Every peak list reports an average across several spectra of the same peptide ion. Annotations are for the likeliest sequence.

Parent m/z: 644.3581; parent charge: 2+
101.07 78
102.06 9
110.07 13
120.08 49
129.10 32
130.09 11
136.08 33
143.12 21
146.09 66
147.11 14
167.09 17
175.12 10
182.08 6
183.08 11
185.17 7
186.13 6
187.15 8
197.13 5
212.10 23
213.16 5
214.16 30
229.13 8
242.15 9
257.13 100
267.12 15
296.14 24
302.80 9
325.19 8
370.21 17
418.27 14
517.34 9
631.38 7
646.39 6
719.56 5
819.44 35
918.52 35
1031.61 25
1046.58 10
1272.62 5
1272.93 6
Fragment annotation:
| m/z | ion |
|---|---|
| 147.11 | y1+ |
| 418.27 | y4+ |
| 517.34 | y5+ |
| 631.38 | y6+ |
| 819.44 | y8+ |
| 918.52 | y9+ |
| 1031.61 | y10+ |
| 257.13 | b2+ |
| 370.21 | b3+ |
| 129.10 | y1-H2O+ |
| 130.09 | y1-NH3+ |
| 101.07 | a1+ |
| 229.13 | a2+ |
| 185.17 | int(IV-CO) |
| 213.16 | int(IV) |
| 214.16 | int(QI-CO) |
| 242.15 | int(QI) |
Likeliest peptide: (+57.02)-AQIVGMNVGTLK
Match probability: 0.99
Mods: carbamidomethylation on the N-terminus
Theoretical neutral mass: 1286.7017 Da
Backbone bonds with an ion: 7 of 11
Taxon: Escherichia coli
Stretches of unproven order: A1-Q2, G5-M6, G9-L11

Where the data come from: Sample organism: Escherichia coli. Precursors were fragmented using HCD.